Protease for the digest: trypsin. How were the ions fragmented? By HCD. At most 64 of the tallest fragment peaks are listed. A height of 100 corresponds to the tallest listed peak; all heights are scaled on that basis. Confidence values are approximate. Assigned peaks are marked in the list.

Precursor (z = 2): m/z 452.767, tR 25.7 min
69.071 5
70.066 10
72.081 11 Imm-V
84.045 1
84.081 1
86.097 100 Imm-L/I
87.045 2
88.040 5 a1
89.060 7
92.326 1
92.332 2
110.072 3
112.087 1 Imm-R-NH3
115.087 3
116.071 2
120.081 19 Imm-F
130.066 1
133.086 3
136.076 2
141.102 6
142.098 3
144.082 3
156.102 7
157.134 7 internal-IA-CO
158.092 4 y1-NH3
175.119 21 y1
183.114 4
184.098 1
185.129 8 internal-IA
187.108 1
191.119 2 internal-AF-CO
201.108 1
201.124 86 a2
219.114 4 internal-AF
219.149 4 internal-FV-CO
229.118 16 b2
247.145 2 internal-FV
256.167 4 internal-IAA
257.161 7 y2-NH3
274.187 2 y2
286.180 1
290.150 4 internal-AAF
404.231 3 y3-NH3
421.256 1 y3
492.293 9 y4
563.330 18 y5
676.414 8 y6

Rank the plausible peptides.
DIIAAFVR [confident]